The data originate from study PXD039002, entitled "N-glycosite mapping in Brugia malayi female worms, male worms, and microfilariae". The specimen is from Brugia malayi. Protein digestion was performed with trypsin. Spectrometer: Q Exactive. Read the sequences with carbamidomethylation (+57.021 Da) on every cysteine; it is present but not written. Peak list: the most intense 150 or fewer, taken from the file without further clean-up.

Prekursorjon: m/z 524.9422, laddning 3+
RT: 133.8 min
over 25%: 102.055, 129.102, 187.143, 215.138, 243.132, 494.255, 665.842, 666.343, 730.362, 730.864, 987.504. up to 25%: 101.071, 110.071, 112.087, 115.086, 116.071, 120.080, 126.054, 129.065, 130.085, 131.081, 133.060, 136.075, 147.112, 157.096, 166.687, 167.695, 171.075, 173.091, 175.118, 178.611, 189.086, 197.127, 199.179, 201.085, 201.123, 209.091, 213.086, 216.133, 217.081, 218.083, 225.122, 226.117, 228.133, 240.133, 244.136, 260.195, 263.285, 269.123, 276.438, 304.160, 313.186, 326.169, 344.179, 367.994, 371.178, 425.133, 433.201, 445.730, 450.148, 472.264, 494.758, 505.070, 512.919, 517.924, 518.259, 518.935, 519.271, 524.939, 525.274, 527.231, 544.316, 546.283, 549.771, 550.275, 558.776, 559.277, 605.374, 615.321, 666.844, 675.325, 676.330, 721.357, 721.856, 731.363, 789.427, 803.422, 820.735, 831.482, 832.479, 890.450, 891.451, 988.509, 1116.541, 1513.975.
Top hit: IETLEPSKEIEER
Confidence in the match: very strong
Competing matches: -
Modified residues: none; Calculated mass: 1571.8043 Da; Backbone bonds with an ion: 12 of 12; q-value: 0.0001; Order not fixed by the main ion series: none
Explained peaks:
102.06  imm. E
112.09  imm. R-NH3
175.12  y1
215.14  a2
216.13  int. SK
225.12  b2-H2O
243.13  b2
244.14  b2 iso1
304.16  y2
313.19  int. PSK
326.17  b3-H2O
344.18  b3
433.20  y3
445.73  y7^2+
494.26  y8^2+
494.76  y8^2+ iso1
518.94  precursor-H2O^3+
519.27  precursor-H2O^3+ iso1
524.94  precursor^3+
525.27  precursor^3+ iso1
546.28  y4
549.77  y9-H2O^2+
550.28  y9-H2O^2+ iso1
558.78  y9^2+
559.28  y9^2+ iso1
615.32  y10^2+
665.84  y11^2+
666.34  y11^2+ iso1
666.84  y11^2+ iso2
675.33  y5
676.33  y5 iso1
721.36  y12-H2O^2+
721.86  y12-H2O^2+ iso1
730.36  y12^2+
730.86  y12^2+ iso1
731.36  y12^2+ iso2
803.42  y6
890.45  y7
891.45  y7 iso1
987.50  y8
988.51  y8 iso1
1116.54  y9